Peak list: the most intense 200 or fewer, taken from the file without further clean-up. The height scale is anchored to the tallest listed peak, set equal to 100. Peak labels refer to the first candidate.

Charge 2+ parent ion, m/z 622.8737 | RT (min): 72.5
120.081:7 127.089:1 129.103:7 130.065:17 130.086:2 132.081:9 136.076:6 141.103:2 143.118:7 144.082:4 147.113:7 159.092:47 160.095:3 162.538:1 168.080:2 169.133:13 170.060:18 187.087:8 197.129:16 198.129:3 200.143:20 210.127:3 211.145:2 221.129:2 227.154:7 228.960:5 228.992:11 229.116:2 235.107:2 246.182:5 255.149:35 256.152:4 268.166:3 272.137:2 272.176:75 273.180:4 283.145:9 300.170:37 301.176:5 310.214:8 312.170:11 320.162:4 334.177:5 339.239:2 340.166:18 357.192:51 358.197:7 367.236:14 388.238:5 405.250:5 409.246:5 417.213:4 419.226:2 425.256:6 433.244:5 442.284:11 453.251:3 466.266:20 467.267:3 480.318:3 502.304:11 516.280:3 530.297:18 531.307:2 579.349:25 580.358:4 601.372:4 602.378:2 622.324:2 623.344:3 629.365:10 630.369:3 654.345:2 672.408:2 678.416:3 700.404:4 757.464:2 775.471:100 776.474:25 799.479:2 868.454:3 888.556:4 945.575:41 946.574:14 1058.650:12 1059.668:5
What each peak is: 147.113 y1, 246.182 y2, 409.246 y3, 466.266 y4, 579.349 y5, 678.416 y6, 775.471 y7, 388.238 y7(2+), 888.556 y8, 945.575 y9, 1058.650 y10, 300.170 b2, 357.192 b3, 129.103 y1-H2O, 130.086 y1-NH3, 272.176 a2, 169.133 int. PV-CO, 197.129 int. PV, 211.145 int. IP, 268.166 int. GIP, 310.214 int. IPV, 320.162 int. GYV, 334.177 int. LGY, 367.236 int. GIPV, 433.244 int. VLGY, 530.297 int. PVLGY, 629.365 int. PVLGYV, 136.076 Y immonium, 159.092 W immonium, 160.095 W immonium+i, 273.180 a2+i, 301.176 b2+i, 358.197 b3+i, 467.267 y4+i, 630.369 int. PVLGYV+i, 776.474 y7+i, 946.574 y9+i
Top candidate: WLGIPVLGYVK
Estimated confidence: 99%
PTMs: none
Formula: C63H97N13O13
Share of listed intensity explained: 68%
Bonds covered: 10 of 10
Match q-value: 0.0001
Stretches of unproven order: none

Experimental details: Sample conditions: organism: Metallosphaera javensis; material: whole cells; treatment: none (host monoculture). For digestion, trypsin was used. Mass spectrometer Orbitrap Exploris 480, fragmentation HCD.